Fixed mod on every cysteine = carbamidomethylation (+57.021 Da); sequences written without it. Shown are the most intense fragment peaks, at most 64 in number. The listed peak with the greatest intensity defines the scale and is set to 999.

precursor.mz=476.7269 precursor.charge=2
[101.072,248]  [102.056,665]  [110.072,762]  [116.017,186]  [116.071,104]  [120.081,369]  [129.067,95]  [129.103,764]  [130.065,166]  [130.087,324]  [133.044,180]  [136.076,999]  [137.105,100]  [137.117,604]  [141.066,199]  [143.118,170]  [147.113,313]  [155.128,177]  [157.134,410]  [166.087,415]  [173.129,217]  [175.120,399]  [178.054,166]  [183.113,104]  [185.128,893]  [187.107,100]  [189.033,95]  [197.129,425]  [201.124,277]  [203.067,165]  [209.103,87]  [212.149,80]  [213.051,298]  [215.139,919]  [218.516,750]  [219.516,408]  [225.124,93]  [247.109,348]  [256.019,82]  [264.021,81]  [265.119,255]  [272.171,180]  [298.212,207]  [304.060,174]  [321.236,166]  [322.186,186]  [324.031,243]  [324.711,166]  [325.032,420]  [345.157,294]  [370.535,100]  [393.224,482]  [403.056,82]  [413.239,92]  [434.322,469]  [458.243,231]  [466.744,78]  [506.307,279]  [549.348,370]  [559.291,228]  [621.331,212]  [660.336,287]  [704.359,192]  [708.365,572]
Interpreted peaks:
185.128 y_1 +R(+10.01)
345.157 y_2 +C
458.243 y_3 +I
559.291 y_4 +T
660.336 y_5 +T
102.056 a_1
265.119 a_2
133.044 immonium C(cam)
136.076 immonium Y
Candidates, best first:
1) EYTTICR(+10.01), 0.85
2) something else, 0.15
Mods: a heavy SILAC label on R7
Elemental formula: C33[13C]6H63N7[15N]4O14S
Theoretical neutral mass: 951.4359 Da
Explained intensity: 21%
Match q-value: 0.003
From protein: Interferon-inducible double-stranded RNA-dependent protein kinase activator A (PRKRA, O75569)
Protein positions: 158-164
Precursor neutral mass: 951.439 Da
Order taken from the database: E1-Y2

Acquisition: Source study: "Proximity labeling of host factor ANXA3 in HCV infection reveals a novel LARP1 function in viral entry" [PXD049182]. The sample: organism: Homo sapiens; hepatitis C virus; strain: Huh7.5; material: cell lysate streptavidin pull-down; extract: biotinylated proteins, streptavidin enrichment, in-gel trypsin digest. Digestion of the proteins employed trypsin. Acquired on Q Exactive with HCD.